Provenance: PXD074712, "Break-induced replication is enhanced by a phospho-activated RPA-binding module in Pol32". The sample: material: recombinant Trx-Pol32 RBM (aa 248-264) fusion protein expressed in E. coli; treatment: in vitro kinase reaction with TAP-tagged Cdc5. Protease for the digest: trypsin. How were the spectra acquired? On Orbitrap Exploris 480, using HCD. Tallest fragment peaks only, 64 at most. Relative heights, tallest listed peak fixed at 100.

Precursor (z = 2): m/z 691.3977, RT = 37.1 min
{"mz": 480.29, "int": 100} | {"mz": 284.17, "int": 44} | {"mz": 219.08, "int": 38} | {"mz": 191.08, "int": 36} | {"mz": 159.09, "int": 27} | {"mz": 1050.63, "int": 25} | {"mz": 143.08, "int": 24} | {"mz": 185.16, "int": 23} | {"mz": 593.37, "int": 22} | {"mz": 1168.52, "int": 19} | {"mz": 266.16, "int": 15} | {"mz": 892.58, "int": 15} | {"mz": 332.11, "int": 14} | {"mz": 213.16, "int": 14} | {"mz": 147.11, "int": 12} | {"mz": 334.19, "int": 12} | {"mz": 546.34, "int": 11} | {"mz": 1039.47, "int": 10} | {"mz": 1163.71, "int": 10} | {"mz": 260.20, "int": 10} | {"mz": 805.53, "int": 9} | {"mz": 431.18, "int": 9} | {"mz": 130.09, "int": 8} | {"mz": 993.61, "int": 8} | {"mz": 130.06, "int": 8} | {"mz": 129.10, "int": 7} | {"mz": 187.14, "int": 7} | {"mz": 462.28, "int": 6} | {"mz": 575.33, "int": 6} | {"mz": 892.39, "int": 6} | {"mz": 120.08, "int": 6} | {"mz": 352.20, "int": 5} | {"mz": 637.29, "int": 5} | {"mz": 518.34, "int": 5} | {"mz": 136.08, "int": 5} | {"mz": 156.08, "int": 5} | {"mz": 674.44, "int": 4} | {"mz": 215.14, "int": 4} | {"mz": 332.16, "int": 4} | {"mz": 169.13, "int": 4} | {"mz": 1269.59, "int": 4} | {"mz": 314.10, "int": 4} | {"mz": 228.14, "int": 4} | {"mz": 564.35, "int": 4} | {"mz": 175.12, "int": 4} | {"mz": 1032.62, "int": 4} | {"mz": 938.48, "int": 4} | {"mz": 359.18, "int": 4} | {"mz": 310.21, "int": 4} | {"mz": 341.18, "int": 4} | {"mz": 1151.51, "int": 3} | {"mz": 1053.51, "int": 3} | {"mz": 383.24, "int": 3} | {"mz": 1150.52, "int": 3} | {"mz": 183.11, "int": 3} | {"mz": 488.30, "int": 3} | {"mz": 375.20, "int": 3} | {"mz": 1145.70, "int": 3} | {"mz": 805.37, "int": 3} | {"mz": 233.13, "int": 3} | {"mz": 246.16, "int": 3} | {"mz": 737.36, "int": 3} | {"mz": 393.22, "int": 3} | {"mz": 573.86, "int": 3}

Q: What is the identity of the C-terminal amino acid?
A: Lysine (K)

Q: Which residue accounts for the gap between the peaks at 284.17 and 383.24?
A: The interval measures 99.07 and matches valine (V), residue mass 99.07.

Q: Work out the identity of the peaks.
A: y1-H2O = 129.10 | y1-NH3 = 130.09 | y1 = 147.11 | internal LV-CO = 185.16 | a2 = 191.08 | internal LV = 213.16 | b2 = 219.08 | y2-H2O = 266.16 | y2 = 284.17 | internal VLP = 310.21 | b3 = 332.16 | internal PVH = 334.19 | y3 = 383.24 | y4-H2O = 462.28 | y4 = 480.29 | y9-H2O^2 = 488.30 | y5 = 593.37 | y7 = 805.53 | y9 = 993.61 | y10-H2O = 1032.62 | y10 = 1050.63 | y11-H2O = 1145.70 | y11 = 1163.71

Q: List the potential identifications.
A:
1. SMLGTSLVLPVHK (confidence 99%)

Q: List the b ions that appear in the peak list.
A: b2 and b3.

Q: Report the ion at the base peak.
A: For m/z 480.29, the assignment is y4: the last 4 residues (PVHK), charge 1+.